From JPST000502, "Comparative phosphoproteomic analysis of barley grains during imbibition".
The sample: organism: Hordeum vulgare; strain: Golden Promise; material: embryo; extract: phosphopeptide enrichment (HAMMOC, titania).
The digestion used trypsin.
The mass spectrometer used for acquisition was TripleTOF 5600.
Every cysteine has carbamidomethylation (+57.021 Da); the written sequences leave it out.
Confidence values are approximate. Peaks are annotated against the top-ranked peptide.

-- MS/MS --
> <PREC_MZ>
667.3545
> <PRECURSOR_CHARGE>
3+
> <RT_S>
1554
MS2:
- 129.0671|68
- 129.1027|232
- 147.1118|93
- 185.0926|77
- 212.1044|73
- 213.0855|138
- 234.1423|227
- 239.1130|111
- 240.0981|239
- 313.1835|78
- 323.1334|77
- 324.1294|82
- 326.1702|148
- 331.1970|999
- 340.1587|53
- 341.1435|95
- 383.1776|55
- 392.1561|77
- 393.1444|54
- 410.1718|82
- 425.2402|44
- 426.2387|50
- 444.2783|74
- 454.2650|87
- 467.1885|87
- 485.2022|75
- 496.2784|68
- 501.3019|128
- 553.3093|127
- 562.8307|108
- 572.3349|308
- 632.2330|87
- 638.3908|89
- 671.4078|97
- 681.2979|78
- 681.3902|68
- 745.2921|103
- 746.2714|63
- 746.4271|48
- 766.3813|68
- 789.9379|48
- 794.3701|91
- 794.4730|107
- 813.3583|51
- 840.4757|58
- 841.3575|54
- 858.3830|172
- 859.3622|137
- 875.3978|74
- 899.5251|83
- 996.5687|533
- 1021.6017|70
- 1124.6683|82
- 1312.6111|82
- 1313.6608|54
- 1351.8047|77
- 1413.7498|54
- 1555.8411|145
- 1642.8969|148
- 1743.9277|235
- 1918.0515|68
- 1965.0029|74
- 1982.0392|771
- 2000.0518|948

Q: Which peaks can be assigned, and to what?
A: y1 +K 147.11, y2 +S 234.14, y3 +P 331.20, y4 +I 444.28, y5 +G 501.30, y6 +A 572.33, y7 +V 671.41, y9 +DL 899.53, y10 +P 996.57, y11 +K 1124.67, y11(2+) 562.83, y14 +GGI 1351.80, y16 +GM(+15.99) 1555.84, y17 +S 1642.90, y18 +T 1743.93, y1-H2O 129.10, y3-H2O 313.18, b2-H2O 239.11, b2-NH3 240.10, b3-H2O 340.16, b3-NH3 341.14, b5-NH3 485.20, b6-NH3 632.23, b8-H2O 745.29, b8-NH3 746.27, b9-H2O 858.38, b9-NH3 859.36, b13-NH3 1312.61, precursor 2000.05, int. AG 129.07, int. PS 185.09, int. PD 213.09, int. PDL 326.17, int. TSGM(+15.99) 393.14, int. PDLV 425.24, int. IKPD 454.27, int. PDLVA 496.28

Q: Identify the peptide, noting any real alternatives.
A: QQTSGM(+15.99)GGIKPDLVAGIPSK
Posterior probability: 99%

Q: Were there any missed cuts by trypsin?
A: No, none.

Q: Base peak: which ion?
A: m/z 331.1970 is due to y3, that is, the last 3 residues (PSK), charge 1+.

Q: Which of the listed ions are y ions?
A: y1, y2, y3, y4, y5, y6, y7, y9, y10, y11, y14, y16, y17 and y18.